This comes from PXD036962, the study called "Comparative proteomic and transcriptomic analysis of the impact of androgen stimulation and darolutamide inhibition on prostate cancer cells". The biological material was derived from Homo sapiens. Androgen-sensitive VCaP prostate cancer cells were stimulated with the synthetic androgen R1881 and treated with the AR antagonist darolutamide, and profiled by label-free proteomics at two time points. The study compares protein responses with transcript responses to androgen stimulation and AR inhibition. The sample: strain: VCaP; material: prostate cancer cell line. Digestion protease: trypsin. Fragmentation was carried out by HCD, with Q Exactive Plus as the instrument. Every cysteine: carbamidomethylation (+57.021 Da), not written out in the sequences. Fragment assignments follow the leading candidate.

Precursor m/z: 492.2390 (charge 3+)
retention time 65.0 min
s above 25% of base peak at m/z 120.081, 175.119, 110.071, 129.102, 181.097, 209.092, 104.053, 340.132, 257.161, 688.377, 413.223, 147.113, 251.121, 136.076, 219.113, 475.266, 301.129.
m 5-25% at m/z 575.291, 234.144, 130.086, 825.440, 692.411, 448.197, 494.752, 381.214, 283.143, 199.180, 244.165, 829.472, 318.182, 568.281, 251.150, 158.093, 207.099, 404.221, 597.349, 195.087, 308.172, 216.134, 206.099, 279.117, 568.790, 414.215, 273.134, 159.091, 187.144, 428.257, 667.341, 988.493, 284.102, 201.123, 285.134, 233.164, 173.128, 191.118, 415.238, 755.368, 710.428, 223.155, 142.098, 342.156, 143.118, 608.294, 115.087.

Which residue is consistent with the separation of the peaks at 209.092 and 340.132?
The spacing of 131.040 matches methionine (M), whose residue mass is 131.040.

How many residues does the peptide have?
The peptide has 12 residues.

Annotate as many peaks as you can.
147.113 [y1 +K] | 234.144 [y2 +S] | 381.214 [y3 +F] | 575.291 [y5 +GH] | 688.377 [y6 +L] | 825.440 [y7 +H] | 413.223 [y7²⁺] | 988.493 [y8 +Y] | 494.752 [y8²⁺] | 568.281 [y9²⁺ +F] | 209.092 [b2 +(-17.03)-QP] | 340.132 [b3 +M] | 129.102 [y1-H2O] | 130.086 [y1-NH3] | 216.134 [y2-H2O] | 404.221 [y7-H2O²⁺] | 181.097 [a2] | 195.087 [internal GH] | 223.155 [internal HL-CO] | 251.121 [internal MF-CO] | 251.150 [internal HL] | 273.134 [internal YH-CO] | 279.117 [internal MF] | 285.134 [internal HF] | 301.129 [internal YH] | 308.172 [internal HLG] | 342.156 [internal GHF] | 414.215 [internal YHL] | 448.197 [internal FYH] | 104.053 [imm. M] | 110.071 [imm. H] | 120.081 [imm. F] | 136.076 [imm. Y]

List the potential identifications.
1. (-17.03)-QPMFYHLGHFSK: 99%

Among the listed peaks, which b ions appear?
b2 and b3.

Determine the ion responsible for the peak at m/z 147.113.
At m/z 147.113 the ion is y1, which denotes the last residue (K), charge 1+.